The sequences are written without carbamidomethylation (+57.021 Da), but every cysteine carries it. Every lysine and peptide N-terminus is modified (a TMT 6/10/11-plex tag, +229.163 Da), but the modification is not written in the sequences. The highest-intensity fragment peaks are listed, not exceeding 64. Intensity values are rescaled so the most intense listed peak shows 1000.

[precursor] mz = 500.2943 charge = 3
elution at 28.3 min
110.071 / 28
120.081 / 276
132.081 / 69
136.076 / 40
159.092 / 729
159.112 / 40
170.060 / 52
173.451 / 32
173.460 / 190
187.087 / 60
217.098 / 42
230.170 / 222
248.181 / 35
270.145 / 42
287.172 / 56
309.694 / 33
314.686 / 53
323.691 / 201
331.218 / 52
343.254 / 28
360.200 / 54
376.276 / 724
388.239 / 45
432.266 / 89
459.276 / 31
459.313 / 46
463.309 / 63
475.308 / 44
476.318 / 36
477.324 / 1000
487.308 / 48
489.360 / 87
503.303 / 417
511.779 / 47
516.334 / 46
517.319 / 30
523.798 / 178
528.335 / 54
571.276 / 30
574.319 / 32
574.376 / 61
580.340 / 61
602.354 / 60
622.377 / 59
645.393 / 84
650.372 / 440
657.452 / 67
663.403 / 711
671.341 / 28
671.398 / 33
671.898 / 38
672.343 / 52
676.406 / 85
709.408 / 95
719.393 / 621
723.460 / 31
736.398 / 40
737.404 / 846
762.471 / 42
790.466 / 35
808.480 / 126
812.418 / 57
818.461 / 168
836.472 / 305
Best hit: TTAFSVWTK
Posterior probability: 99%
PTMs: only the fixed ones | Error: +0.9 ppm | Intensity explained: 77% | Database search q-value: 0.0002 | Taxon: Homo sapiens | Measured neutral mass: 1497.861 Da
Interpreted peaks:
110.071 / 28 "?"
120.081 / 276 "F immonium"
132.081 / 69 "?"
136.076 / 40 "?"
159.092 / 729 "W immonium"
159.112 / 40 "?"
170.060 / 52 "?"
173.451 / 32 "?"
173.460 / 190 "?"
187.087 / 60 "?"
217.098 / 42 "?"
230.170 / 222 "intact tag"
248.181 / 35 "?"
270.145 / 42 "?"
287.172 / 56 "?"
309.694 / 33 "?"
314.686 / 53 "?"
323.691 / 201 "y3-NH3 2+"
331.218 / 52 "b1"
343.254 / 28 "?"
360.200 / 54 "?"
376.276 / 724 "y1"
388.239 / 45 "?"
432.266 / 89 "b2"
459.276 / 31 "?"
459.313 / 46 "y2-H2O"
463.309 / 63 "?"
475.308 / 44 "a3"
476.318 / 36 "?"
477.324 / 1000 "y2"
487.308 / 48 "?"
489.360 / 87 "?"
503.303 / 417 "b3"
511.779 / 47 "?"
516.334 / 46 "?"
517.319 / 30 "?"
523.798 / 178 "?"
528.335 / 54 "?"
571.276 / 30 "?"
574.319 / 32 "?"
574.376 / 61 "?"
580.340 / 61 "?"
602.354 / 60 "?"
622.377 / 59 "a4"
645.393 / 84 "y3-H2O"
650.372 / 440 "b4"
657.452 / 67 "?"
663.403 / 711 "y3"
671.341 / 28 "?"
671.398 / 33 "?"
671.898 / 38 "?"
672.343 / 52 "?"
676.406 / 85 "?"
709.408 / 95 "a5"
719.393 / 621 "b5-H2O"
723.460 / 31 "?"
736.398 / 40 "?"
737.404 / 846 "b5"
762.471 / 42 "y4"
790.466 / 35 "?"
808.480 / 126 "a6"
812.418 / 57 "?"
818.461 / 168 "b6-H2O"
836.472 / 305 "b6"

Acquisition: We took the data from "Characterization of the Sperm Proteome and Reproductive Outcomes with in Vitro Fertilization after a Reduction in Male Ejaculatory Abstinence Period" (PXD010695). This sample is of Homo sapiens origin. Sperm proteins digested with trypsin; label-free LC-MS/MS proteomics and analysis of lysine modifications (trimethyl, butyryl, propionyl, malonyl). Sample conditions: material: sperm from semen; clinical group: normal. Peptides were generated by digestion with trypsin. Peptides were fragmented with HCD and the spectra were recorded on Orbitrap Fusion.